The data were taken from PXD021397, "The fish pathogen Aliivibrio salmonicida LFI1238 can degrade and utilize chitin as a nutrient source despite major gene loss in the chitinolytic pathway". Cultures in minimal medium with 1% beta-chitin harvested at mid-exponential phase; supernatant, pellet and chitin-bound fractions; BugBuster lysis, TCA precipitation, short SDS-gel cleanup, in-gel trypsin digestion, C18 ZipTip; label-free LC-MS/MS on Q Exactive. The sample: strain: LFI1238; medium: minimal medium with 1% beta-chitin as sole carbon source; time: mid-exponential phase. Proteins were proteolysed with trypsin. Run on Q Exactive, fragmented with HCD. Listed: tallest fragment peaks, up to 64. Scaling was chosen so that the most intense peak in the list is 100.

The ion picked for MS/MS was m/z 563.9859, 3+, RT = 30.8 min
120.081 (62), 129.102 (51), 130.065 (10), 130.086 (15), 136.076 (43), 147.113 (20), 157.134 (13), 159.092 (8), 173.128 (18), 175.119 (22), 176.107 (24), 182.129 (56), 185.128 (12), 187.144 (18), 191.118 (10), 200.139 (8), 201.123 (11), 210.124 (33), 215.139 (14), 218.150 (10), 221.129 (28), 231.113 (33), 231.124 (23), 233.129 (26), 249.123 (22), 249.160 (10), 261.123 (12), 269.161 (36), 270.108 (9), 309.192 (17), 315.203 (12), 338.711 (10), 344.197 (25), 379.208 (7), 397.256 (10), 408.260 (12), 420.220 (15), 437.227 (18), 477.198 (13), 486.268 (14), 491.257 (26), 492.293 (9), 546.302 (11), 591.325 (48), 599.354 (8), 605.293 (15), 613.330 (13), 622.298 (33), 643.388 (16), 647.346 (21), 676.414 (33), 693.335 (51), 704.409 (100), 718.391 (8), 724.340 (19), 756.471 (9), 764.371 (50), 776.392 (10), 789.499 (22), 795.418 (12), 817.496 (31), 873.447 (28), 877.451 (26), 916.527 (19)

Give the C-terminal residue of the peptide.
L/I = leucine or isoleucine.

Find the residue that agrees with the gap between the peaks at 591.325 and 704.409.
The spacing comes out at 113.084. That corresponds to leucine or isoleucine (L/I), residue mass 113.084.

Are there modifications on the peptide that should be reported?
Modifications to report: none.

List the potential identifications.
SRYLALLPYTDKHL (0.90)

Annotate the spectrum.
269.161 is y2+; 397.256 is y3+; 613.330 is y5+; 776.392 is y6+; 873.447 is y7+; 437.227 is y7++; 591.325 is b5+; 704.409 is b6+; 817.496 is b7+; 647.346 is b11++; 344.197 is b6-NH3++; 379.208 is a3+; 676.414 is a6+; 789.499 is a7+; 477.198 is int. PYTD; 605.293 is int. PYTDK; 136.076 is immonium Y

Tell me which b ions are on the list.
b5, b6, b7 and b11.

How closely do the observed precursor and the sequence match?
The m/z should be 563.9823 in theory, so the error is +6.4 ppm.

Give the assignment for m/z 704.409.
It is b6+ at m/z 704.409: the first 6 residues (SRYLAL), charge 1+.

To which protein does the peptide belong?
Small ribosomal subunit protein bS18 (rpsR, B6EMP4), residues 62 to 75.